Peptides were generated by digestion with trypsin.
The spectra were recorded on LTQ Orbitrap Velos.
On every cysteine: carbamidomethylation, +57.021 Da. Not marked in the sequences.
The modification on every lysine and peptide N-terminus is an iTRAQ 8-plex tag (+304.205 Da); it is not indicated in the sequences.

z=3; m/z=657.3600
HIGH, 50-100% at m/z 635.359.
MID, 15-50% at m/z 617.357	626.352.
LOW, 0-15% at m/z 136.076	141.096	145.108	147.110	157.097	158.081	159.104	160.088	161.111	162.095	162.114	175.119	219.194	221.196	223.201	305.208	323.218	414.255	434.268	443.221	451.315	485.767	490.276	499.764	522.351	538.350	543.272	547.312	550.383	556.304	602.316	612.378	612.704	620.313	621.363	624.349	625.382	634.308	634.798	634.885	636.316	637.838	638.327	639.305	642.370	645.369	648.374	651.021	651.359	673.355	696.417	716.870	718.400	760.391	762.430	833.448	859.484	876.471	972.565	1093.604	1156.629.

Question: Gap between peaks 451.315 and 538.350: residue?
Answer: The match is serine (S): gap 87.035, residue mass 87.032.

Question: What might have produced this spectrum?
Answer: AQEDHLLYASSK [secure]

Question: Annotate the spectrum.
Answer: 136.076 imm(Y), 443.221 b5++, 451.315 y1, 499.764 b6++, 538.350 y2, 556.304 b7++, 625.382 y3, 637.838 b8++, 651.359 precursor-H2O+++, 673.355 b9++, 696.417 y4, 716.870 b10++, 760.391 b11++, 859.484 y5, 972.565 y6, 1093.604 b7-H2O

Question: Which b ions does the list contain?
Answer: b5, b6, b7, b8, b9, b10 and b11.

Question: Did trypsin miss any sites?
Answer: No, none.